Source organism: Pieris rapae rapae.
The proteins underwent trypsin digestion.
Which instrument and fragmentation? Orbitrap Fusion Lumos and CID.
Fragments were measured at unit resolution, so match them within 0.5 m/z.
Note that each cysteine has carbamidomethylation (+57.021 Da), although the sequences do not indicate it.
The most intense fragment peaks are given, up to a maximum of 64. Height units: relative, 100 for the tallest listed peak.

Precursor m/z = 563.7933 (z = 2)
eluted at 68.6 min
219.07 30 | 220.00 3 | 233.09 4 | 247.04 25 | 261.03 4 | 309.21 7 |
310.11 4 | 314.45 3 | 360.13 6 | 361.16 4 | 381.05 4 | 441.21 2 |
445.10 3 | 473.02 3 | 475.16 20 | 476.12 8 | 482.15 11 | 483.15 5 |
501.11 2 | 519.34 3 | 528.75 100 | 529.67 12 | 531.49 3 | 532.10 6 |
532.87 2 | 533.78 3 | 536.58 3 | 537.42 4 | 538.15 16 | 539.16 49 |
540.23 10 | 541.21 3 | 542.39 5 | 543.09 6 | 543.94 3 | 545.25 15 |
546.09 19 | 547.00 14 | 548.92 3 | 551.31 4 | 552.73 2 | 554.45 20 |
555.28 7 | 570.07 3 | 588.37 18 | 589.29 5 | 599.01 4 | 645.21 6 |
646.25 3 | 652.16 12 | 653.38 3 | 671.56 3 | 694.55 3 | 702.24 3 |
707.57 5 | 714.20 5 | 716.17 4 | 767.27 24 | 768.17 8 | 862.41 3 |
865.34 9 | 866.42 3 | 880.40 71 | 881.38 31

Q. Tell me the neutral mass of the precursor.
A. Mass (neutral) 1125.572 Da, computed as (m/z − 1.00728) × 2.

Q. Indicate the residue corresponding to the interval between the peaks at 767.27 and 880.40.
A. The match is leucine or isoleucine (L/I): gap 113.13, residue mass 113.08.

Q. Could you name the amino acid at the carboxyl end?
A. Residue: lysine (K).

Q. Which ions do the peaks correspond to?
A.
ion	m/z
y(3)	381.05
y(4)	482.15
y(5)	539.16
y(6)	652.16
y(7)	767.27
y(8)	880.40
b(2)	247.04
b(3)	360.13
b(4)	475.16
b(5)	588.37
b(6)	645.21
y(8)-H2O	862.41
a(2)	219.07
a(8)	865.34
b(4) iso1	476.12
y(4) iso1	483.15
y(5) iso1	540.23
b(5) iso1	589.29
b(6) iso1	646.25
y(7) iso1	768.17
y(8) iso1	881.38

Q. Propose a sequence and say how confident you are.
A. {"FVIDIGTM(+15.99)SK": "almost certain"}

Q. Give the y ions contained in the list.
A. y3, y4, y5, y6, y7 and y8.

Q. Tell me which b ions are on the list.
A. b2, b3, b4, b5 and b6.